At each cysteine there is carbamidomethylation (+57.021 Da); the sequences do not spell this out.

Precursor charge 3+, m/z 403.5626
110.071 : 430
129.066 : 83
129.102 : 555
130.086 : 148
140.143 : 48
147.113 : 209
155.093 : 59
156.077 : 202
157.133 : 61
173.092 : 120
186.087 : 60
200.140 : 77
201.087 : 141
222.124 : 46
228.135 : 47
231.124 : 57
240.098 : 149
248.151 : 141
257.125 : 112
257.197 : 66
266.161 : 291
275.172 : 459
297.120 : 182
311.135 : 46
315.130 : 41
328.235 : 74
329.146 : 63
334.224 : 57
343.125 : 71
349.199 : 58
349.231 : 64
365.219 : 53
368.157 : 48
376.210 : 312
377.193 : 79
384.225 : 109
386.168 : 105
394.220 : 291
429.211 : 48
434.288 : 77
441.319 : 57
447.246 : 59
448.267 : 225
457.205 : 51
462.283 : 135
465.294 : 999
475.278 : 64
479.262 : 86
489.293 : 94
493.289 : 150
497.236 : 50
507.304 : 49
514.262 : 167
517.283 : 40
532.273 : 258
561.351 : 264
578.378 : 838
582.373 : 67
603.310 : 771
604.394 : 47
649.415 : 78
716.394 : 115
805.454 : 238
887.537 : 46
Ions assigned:
y1 147.11
y3 275.17
y5 532.27
y6 603.31
y7 716.39
b2 266.16
b3 394.22
b4 493.29
y1-H2O 129.10
y1-NH3 130.09
y2-H2O 200.14
y5-H2O 514.26
b2-H2O 248.15
b3-H2O 376.21
b3-NH3 377.19
b4-H2O 475.28
a4 465.29
int QGA 257.13
int EQG-H2O 297.12
int AEQ-H2O 311.14
int EQG 315.13
int AEQ 329.15
int AEQG 386.17
imm. H 110.07
Candidates:
- HKQVLAEQGAK, probability 99%
Mods: none | Molecular formula: C52H89N17O16 | Calculated mass: 1207.6673 Da | Error: -1.1 ppm | Intensity explained: 59% | Cleavages seen: 7 of 10 | Organism: Caenorhabditis elegans | Precursor neutral mass: 1207.666 Da | Residues whose order the peaks leave open: H1-K2, E7-Q8, G9-A10

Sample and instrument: The sample was sourced from Caenorhabditis elegans. Sample conditions: strain: syp-4::ha(ie29); gfp::cosa-1(meIs8); genotype: HA-tagged SYP-4, GFP-tagged COSA-1; material: meiotic nuclei from germline; time: young adult (48 hours after L1); medium: peptone-enriched nematode growth medium with E. coli OP50; treatment: bait: anti-HA antibody (SYP-4::HA); extract: anti-HA immunoprecipitation, in-gel digestion. Peptides were produced with chymotrypsin as the protease.